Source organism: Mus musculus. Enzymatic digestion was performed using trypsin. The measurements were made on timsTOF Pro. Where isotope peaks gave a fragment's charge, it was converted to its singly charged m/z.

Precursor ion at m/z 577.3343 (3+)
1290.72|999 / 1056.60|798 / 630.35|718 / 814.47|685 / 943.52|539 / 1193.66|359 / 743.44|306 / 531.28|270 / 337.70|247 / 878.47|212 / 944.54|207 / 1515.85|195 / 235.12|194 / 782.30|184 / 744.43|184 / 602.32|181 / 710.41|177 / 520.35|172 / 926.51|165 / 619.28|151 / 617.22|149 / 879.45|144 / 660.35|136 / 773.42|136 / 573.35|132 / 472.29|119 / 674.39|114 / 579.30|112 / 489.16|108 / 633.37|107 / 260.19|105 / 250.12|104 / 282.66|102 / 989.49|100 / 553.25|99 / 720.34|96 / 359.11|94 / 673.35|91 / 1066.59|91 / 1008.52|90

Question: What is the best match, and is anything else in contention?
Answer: TLPKPHLEAIVENLR
Confidence: 99%

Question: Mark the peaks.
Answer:
- y4, 531.28
- y5, 630.35
- y6, 743.44
- y7, 814.47
- y8, 943.52
- y9, 1056.60
- y10, 1193.66
- y11, 1290.72
- y13, 1515.85
- b6, 674.39
- b6++, 337.70
- internal PH, 235.12
- internal PKPHL, 573.35

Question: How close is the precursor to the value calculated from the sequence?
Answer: Theoretical m/z 577.3368; mass error -4.4 ppm.